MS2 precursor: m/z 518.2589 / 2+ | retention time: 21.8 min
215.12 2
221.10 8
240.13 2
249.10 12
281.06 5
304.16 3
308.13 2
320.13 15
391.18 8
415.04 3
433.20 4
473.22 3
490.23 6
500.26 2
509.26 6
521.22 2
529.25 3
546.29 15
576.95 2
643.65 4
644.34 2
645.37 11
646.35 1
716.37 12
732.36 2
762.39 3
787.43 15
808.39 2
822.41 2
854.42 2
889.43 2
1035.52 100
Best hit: [Gln->pyro-Glu]-QHAAVLEER
Match probability: 90%
PTMs: cyclisation to pyroglutamate on the N-terminus
Formula: C44H70N14O15
Theoretical neutral mass: 1034.5145 Da
Intensity explained: 77%
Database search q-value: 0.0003
Peaks accounted for: precursor = 1035.52 | y4 = 546.29 | b3 = 320.13 | y7 = 787.43 | b2 = 249.10 | y5 = 645.37 | b4 = 391.18 | b5 = 490.23 | precursor-H2O++ = 509.26 | y3 = 433.20 | y4-NH3 = 529.25 | y2 = 304.16 | b5-NH3 = 473.22 | b7 = 732.36

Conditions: For digestion, trypsin was used.